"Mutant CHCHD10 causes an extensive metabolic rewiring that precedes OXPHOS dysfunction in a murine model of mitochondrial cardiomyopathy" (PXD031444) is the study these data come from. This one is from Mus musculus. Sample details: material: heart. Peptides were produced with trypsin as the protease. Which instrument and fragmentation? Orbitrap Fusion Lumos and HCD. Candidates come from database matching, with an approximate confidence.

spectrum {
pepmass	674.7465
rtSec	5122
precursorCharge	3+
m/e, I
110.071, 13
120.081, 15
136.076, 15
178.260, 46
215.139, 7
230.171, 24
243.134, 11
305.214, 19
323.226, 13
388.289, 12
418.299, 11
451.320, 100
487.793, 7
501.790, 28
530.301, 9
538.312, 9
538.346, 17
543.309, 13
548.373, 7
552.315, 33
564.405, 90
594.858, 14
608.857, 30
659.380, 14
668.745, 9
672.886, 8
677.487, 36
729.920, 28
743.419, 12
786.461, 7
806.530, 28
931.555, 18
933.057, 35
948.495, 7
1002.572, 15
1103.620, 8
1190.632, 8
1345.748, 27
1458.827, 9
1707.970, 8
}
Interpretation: [TMTpro]-RMPALETLEILK[TMTpro] (99%)
Modified residues: a TMTpro tag on the N-terminus and a TMTpro tag on K12
Precursor error: -1.4 ppm
Share of listed intensity explained: 62%
Bond coverage: 6 of 11
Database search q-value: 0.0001
From protein: Pyruvate dehydrogenase phosphatase regulatory subunit, mitochondrial (Pdpr, Q7TSQ8)
Species: Mus musculus
Precursor neutral mass: 2021.218 Da
Ion assignments: [(215.139, "int TL"), (243.134, "int LE"), (305.214, "whole tag"), (451.320, "y1"), (501.790, "b6 2+"), (543.309, "b7-H2O 2+"), (552.315, "b7 2+"), (564.405, "y2"), (608.857, "b8 2+"), (668.745, "precursor-H2O 3+"), (677.487, "y3"), (729.920, "b10 2+"), (743.419, "b4-NH3"), (786.461, "b11 2+"), (806.530, "y4"), (1002.572, "b6"), (1103.620, "b7"), (1345.748, "b9"), (1458.827, "b10")]